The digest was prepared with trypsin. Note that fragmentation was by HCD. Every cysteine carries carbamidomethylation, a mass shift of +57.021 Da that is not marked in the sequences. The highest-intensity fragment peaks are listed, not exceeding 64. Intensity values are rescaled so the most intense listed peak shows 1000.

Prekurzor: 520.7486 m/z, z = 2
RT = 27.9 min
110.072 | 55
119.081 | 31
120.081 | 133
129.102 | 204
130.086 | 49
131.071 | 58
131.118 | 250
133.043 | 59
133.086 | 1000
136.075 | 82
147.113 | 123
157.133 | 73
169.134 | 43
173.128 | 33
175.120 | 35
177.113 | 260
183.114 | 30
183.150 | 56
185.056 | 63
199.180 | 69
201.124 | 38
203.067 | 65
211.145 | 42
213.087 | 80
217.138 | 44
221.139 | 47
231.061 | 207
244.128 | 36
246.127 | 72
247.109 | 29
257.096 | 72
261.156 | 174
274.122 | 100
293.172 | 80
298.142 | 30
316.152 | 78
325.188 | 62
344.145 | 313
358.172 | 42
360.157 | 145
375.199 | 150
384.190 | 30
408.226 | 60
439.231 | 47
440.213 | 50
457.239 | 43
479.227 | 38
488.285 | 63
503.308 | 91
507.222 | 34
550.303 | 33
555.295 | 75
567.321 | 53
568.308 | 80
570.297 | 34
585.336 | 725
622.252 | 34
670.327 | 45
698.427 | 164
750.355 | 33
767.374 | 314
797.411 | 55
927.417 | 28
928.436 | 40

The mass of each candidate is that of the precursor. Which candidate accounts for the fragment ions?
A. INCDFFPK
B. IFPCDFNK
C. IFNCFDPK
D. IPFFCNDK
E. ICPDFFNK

E; ICPDFFNK. Series b and y, matched ions: 2 for A, 4 for B, 4 for C, 3 for D and 9 for E.

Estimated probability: 99%
Peak identities:
120.081 F immonium
129.102 y(1)-H2O
130.086 y(1)-NH3
133.043 C(cam) immonium
147.113 y(1)
244.128 y(2)-NH3
246.127 a(2)
261.156 y(2)
274.122 b(2)
384.190 y(6)++
408.226 y(3)
555.295 y(4)
670.327 y(5)
750.355 y(6)-NH3
767.374 y(6)
927.417 y(7)